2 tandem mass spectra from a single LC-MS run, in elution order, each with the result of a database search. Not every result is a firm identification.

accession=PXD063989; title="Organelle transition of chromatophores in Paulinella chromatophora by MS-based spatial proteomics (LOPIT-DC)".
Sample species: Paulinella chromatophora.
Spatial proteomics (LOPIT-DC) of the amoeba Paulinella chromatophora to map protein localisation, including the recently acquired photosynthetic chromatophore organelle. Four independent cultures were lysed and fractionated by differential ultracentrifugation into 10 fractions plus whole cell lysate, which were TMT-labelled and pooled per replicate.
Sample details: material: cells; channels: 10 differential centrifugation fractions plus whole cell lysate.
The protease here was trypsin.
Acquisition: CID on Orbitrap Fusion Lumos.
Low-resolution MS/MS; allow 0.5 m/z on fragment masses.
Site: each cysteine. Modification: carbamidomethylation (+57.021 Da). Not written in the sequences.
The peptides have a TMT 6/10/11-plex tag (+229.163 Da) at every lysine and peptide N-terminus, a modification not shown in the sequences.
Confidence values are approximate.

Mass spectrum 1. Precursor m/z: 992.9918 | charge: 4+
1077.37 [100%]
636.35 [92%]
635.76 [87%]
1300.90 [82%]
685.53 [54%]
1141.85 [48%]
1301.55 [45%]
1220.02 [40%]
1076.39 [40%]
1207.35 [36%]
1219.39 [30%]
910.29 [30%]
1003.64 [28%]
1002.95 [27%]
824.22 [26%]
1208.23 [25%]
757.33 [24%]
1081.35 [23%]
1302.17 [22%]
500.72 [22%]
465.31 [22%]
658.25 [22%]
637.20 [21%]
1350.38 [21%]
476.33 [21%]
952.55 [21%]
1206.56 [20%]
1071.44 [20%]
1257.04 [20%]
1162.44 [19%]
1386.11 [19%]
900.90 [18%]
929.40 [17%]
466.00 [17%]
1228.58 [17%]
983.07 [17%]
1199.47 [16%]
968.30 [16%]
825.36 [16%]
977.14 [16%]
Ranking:
#1 ADELVN[Deamidated]GAAQAVYNKFPYTTQM[Oxidation]QGANYASDVR isolated at M+1 0.40
#2 none of these 0.60
Annotation: 465.31: b7 2+, 476.33: y4, 500.72: b8 2+, 635.76: b11 2+, 658.25: b4, 685.53: b12 2+, 757.33: b5, 824.22: y7, 825.36: y7 iso1, 929.40: b7, 952.55: y9, 983.07: y17 2+, 1002.95: b15 2+, 1071.44: b9, 1076.39: b16 2+, 1141.85: y29 3+, 1199.47: b10, 1206.56: b18 2+, 1257.04: b19 2+

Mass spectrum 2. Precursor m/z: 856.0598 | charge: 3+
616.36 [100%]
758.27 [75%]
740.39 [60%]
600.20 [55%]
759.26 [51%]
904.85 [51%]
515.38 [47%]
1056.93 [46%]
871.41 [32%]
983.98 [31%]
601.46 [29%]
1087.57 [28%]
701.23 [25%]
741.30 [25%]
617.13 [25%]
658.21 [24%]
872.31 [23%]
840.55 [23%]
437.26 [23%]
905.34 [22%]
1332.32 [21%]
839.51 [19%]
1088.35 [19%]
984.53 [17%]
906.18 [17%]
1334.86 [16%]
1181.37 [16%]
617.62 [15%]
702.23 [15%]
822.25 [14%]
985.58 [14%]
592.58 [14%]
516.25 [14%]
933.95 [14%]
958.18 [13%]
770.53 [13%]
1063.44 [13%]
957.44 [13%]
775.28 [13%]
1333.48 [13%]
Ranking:
#1 N[Deamidated]GITPGDCSSLM[Oxidation]SEIGTYFDR 0.95
Mass error: +0.4 ppm
Explained intensity: 60%
Annotation: 437.26: y3, 515.38: b3, 516.25: b3 iso1, 600.20: y4, 601.46: b10-H2O 2+, 616.36: b4, 617.62: y10 2+, 701.23: y5, 702.23: y5 iso1, 740.39: b12 2+, 758.27: y6, 770.53: b6, 839.51: b14-H2O 2+, 871.41: y7, 872.31: y7 iso1, 904.85: b15 2+, 983.98: b17 2+, 1087.57: y9